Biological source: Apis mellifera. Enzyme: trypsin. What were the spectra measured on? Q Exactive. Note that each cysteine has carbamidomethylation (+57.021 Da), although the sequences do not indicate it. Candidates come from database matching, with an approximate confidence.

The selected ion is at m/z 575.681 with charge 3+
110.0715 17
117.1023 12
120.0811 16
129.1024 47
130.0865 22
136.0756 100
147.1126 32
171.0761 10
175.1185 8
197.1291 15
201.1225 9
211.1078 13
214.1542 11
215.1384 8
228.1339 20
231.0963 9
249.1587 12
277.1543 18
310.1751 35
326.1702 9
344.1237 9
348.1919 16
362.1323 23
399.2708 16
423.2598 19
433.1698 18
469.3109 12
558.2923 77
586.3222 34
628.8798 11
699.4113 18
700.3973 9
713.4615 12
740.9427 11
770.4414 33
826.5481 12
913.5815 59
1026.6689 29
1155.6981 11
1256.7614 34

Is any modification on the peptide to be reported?
No.

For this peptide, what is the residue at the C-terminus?
Lysine (K).

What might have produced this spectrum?
- VQQLTELSLTRPVIK - 0.99

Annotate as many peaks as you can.
- y1-H2O, 129.10
- y1-NH3, 130.09
- y1, 147.11
- b2-NH3, 211.11
- b2, 228.13
- y11²⁺, 628.88
- y6, 713.46
- y13-NH3²⁺, 740.94
- y7, 826.55
- y8, 913.58
- y9, 1026.67
- y10, 1155.70
- y11, 1256.76

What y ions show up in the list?
y1, y6, y7, y8, y9, y10 and y11.

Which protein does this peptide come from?
Tumor suppressor candidate 3 (LOC412141, A0A7M7R8C2), residues 40 to 54.

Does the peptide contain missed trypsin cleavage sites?
No missed cleavages.

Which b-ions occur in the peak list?
b2.